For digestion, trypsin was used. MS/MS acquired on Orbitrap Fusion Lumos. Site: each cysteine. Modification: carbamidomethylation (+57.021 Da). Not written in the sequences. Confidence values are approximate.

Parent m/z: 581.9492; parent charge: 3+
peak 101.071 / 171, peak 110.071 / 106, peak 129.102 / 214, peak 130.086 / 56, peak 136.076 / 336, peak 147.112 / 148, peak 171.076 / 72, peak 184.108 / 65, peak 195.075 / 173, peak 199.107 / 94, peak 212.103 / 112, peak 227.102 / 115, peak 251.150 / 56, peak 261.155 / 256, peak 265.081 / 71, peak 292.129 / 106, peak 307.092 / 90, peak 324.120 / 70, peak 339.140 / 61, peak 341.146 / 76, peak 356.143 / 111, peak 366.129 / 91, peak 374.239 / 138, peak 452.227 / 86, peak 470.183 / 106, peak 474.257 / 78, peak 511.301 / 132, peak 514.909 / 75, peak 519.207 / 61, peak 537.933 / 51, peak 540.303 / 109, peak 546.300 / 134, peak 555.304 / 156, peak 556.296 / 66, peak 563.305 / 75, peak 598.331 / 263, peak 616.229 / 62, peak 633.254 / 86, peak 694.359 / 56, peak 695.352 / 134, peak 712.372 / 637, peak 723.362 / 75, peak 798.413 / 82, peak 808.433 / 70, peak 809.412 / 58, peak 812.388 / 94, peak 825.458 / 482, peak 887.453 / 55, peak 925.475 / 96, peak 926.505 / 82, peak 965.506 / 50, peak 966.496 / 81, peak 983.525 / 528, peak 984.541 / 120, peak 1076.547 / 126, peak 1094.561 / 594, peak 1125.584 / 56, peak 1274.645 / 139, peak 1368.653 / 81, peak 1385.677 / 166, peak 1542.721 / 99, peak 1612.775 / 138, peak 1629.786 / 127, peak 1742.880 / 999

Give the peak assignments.
imm Q = 101.071; imm H = 110.071; y1-H2O+ = 129.102; y1-NH3+ = 130.086; imm Y = 136.076; y1+ = 147.112; a2+ = 184.108; b2-NH3+ = 195.075; int. PE-CO = 199.107; b2+ = 212.103; int. PE = 227.102; int. HL = 251.150; y2+ = 261.155; int. YQ = 292.129; b3-NH3+ = 324.120; int. NSH = 339.140; b3+ = 341.146; int. PEE = 356.143; y3+ = 374.239; int. LNSH = 452.227; b4+ = 470.183; y4+ = 511.301; int. PEEY = 519.207; y10++ = 556.296; y5+ = 598.331; b5-NH3+ = 616.229; b5+ = 633.254; y6-H2O+ = 694.359; y6-NH3+ = 695.352; y6+ = 712.372; y7-NH3+ = 808.433; y7+ = 825.458; y8+ = 926.505; y9-H2O+ = 965.506; y9-NH3+ = 966.496; y9+ = 983.525; y10-NH3+ = 1094.561; y11+ = 1274.645; y12-H2O+ = 1385.677; y14+ = 1629.786

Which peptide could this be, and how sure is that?
1. NPEEYQGTLNSHLNK: 99%

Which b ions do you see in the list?
b2, b3, b4 and b5.